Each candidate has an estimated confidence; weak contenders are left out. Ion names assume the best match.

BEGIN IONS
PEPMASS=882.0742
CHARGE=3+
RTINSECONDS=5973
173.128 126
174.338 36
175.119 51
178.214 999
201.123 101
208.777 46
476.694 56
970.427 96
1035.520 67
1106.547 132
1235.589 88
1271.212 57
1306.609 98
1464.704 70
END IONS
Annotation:
- y1+, 175.119
- y7+, 1035.520
- y8+, 1106.547
- y9+, 1235.589
- y10+, 1306.609
- y12+, 1464.704
- y16++, 970.427
- b2+, 201.123
- a2+, 173.128
Putative IDs:
* SIEDFISC(+57.02)LDSAAEAC(+57.02)DIMVK(+114.04)R (prob. 90%)
Monoisotopic mass: 2643.1979 Da | Matched intensity: 41% | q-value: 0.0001 | Taxon: Homo sapiens

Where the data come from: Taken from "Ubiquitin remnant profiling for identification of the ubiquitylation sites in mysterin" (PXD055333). The sample under study is from Homo sapiens. Experimental condition: strain: HEK293T; material: cells; genotype: mysterin RZ finger mutant (H4509A) overexpression; extract: K-ε-GG ubiquitin remnant peptide enrichment. Proteolysis was carried out with trypsin. Instrument: Orbitrap Fusion Lumos, HCD.